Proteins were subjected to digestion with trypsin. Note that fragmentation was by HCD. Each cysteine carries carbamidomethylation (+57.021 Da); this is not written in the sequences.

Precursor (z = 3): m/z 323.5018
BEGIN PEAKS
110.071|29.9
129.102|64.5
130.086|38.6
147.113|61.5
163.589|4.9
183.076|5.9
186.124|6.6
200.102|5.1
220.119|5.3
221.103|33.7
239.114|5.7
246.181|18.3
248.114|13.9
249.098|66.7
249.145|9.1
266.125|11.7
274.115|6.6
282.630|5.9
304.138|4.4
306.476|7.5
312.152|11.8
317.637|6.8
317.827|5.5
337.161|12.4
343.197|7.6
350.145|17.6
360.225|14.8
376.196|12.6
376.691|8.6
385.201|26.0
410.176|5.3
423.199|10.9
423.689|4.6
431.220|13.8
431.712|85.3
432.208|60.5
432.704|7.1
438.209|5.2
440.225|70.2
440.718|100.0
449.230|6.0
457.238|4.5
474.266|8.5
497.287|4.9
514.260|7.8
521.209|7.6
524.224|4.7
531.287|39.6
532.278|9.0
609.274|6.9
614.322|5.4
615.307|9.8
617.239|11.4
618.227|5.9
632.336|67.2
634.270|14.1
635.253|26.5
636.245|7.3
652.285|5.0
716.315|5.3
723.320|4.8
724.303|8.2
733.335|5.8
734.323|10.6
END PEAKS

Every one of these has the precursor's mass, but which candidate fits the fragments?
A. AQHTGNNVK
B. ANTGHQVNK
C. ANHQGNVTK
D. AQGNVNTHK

A, sequence AQHTGNNVK.

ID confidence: 99%
Ions assigned:
imm(H): 110.071
y1-H2O: 129.102
y1-NH3: 130.086
y1: 147.113
b2-NH3: 183.076
b2: 200.102
b5-H2O++: 239.114
y2: 246.181
int(QH): 266.125
precursor-NH3+++: 317.827
b3: 337.161
y3-NH3: 343.197
y3: 360.225
y7-H2O++: 376.196
y7-NH3++: 376.691
y7++: 385.201
int(HTGN): 410.176
b4: 438.209
y8-H2O++: 440.225
y8-NH3++: 440.718
y8++: 449.230
y4-NH3: 457.238
y4: 474.266
y5-NH3: 514.260
y5: 531.287
b6: 609.274
y6-H2O: 614.322
y6-NH3: 615.307
y6: 632.336
b7: 723.320